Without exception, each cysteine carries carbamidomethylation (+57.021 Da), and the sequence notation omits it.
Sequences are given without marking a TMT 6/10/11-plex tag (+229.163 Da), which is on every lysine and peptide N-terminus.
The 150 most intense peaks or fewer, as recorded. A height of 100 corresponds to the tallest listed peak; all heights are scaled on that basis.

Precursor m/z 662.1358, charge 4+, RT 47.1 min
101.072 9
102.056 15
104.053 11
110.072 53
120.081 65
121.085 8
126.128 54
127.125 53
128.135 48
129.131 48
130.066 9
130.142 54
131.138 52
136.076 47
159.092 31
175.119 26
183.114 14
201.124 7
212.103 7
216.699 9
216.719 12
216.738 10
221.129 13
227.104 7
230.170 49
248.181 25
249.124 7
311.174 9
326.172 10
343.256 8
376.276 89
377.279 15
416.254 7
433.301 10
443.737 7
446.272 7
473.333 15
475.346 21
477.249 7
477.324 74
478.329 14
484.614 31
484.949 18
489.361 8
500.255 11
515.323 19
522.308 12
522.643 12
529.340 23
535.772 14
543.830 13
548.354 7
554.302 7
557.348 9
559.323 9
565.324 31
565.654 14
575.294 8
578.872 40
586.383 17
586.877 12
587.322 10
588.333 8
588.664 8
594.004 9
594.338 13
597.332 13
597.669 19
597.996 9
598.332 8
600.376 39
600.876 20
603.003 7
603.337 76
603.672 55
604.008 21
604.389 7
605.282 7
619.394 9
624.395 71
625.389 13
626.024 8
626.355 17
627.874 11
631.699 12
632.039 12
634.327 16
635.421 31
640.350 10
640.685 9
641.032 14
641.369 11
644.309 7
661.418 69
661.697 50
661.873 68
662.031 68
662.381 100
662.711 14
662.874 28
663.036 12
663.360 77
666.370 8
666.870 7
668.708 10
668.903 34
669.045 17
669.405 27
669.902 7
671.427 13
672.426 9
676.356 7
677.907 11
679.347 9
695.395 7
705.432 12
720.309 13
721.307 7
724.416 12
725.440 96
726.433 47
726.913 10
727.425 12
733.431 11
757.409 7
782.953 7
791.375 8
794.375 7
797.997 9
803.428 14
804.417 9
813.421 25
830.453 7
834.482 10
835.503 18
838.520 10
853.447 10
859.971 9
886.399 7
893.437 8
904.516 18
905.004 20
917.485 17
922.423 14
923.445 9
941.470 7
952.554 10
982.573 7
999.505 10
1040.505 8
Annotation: 376.276 -> y1 | 477.324 -> y2 | 624.395 -> y3 | 725.440 -> y4 | 838.520 -> y5 | 952.554 -> y6 | 557.348 -> b3 | 515.323 -> b5++ | 543.830 -> b6++ | 600.376 -> b7++ | 668.903 -> b8++ | 446.272 -> b8+++ | 484.614 -> b9+++ | 782.953 -> b10++ | 522.308 -> b10+++ | 565.324 -> b11+++ | 904.516 -> b12++ | 603.337 -> b12+++ | 641.032 -> b13+++ | 757.409 -> b16+++ | 221.129 -> internal TF-CO | 249.124 -> internal TF | 102.056 -> immonium E | 110.072 -> immonium H | 120.081 -> immonium F | 230.170 -> intact tag | 126.128 -> tag reporter | 127.125 -> tag reporter | 128.135 -> tag reporter | 129.131 -> tag reporter | 130.142 -> tag reporter | 131.138 -> tag reporter | 121.085 -> immonium F M+1 | 377.279 -> y1 M+1 | 478.329 -> y2 M+1 | 484.949 -> b9+++ M+1 | 522.643 -> b10+++ M+1 | 565.654 -> b11+++ M+1 | 600.876 -> b7++ M+1 | 603.672 -> b12+++ M+1 | 604.008 -> b12+++ M+2 | 641.369 -> b13+++ M+1 | 669.405 -> b8++ M+1 | 669.902 -> b8++ M+2
Putative peptide: VIDKDGIHN[+0.9840]LENITFTK - medium, 70%; VIDKDGIHNLEN[+0.9840]ITFTK - very low, 25%
Source protein: Proteasome subunit beta type-2 (Psmb2, P40307); Position in protein: 182-198; Precursor neutral mass: 2644.514 Da

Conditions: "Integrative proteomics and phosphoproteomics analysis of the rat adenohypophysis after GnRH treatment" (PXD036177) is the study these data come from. Sample species: Rattus norvegicus. Sample details: material: adenohypophysis; multiplexed conditions: negative control and GnRH (gonadorelin) treated. Enzyme: trypsin. Recorded with HCD fragmentation (instrument: Q Exactive HF).